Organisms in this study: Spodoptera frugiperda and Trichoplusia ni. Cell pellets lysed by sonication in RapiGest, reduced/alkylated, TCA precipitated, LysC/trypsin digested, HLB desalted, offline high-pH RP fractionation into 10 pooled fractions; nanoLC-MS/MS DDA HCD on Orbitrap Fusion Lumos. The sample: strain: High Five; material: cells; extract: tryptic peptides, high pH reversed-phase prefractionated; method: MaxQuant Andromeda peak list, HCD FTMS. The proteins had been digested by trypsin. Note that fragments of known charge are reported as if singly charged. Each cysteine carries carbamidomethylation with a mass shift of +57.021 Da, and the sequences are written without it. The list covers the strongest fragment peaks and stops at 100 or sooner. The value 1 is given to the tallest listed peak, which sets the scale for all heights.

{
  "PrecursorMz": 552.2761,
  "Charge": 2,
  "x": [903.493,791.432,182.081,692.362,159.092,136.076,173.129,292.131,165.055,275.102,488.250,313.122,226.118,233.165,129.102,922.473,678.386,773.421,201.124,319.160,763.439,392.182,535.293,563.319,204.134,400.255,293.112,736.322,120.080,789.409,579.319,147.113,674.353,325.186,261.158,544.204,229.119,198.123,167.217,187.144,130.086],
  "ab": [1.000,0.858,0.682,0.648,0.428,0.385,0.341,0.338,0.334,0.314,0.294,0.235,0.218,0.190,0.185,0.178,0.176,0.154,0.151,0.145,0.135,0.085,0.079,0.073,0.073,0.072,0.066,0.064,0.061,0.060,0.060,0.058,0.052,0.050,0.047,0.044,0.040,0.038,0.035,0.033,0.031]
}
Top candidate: KATVYEVMY (prob. 99%)
Modifications: none
Elemental formula: C51H78N10O15S
Share of listed intensity explained: 42%
Residues whose order the peaks leave open: K1-V4
Explained peaks: 182.08 -> y1; 313.12 -> y2; 400.26 -> b4; 563.32 -> b5; 692.36 -> b6; 791.43 -> b7; 922.47 -> b8; 674.35 -> b6-H2O; 773.42 -> b7-H2O; 763.44 -> a7; 392.18 -> internal VYE; 136.08 -> immonium Y